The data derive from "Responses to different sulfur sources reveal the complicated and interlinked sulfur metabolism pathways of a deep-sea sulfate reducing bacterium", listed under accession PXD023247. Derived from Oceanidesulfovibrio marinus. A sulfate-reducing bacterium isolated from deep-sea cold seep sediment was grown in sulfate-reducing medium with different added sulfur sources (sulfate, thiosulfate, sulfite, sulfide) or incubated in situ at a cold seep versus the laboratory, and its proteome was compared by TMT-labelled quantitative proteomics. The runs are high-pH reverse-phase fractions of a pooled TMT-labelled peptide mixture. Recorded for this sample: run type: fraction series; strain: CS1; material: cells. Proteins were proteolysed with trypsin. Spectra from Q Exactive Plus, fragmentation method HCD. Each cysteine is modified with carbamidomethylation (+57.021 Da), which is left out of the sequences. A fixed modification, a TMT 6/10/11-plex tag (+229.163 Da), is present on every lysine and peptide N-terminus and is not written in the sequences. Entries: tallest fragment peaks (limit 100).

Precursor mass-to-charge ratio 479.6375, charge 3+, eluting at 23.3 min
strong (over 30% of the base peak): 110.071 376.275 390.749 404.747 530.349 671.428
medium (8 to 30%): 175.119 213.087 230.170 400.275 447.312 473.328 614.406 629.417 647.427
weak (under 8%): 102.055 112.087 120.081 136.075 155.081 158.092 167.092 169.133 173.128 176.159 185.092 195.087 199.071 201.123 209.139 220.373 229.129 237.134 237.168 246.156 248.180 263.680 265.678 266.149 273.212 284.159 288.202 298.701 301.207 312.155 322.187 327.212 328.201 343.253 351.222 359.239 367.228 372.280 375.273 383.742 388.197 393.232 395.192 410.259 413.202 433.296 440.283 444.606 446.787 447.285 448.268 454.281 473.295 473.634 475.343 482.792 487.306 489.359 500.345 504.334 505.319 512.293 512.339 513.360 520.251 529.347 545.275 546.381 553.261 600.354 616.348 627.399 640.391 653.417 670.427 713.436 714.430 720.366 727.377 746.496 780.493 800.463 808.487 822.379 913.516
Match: AVITGHVGPK
Confidence: 99%
Other contenders: none close
Formula: C60[13C]8H115N15[15N]2O16
Theoretical neutral mass: 1435.8917 Da
Mass error: -0.7 ppm
Explained intensity: 60%
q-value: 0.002
Peptide ends: one end was not made by the enzyme
Order not fixed by the main ion series: none
Fragment matches:
ion	m/z
imm H	110.07
internal GP	155.08
internal GH-CO	167.09
internal GH	195.09
internal HV-CO	209.14
intact tag	230.17
internal HV	237.13
y2++	237.17
y3++	265.68
a1	273.21
b1	301.21
a2	372.28
y1	376.28
y5++	383.74
b2	400.28
b6++	404.75
b7++	454.28
y2	473.33
p-H2O+++	473.63
b8++	482.79
y3-H2O	512.34
b3	513.36
y3	530.35
b4	614.41
y4	629.42
b5-H2O	653.42
b5	671.43
a6	780.49
b6	808.49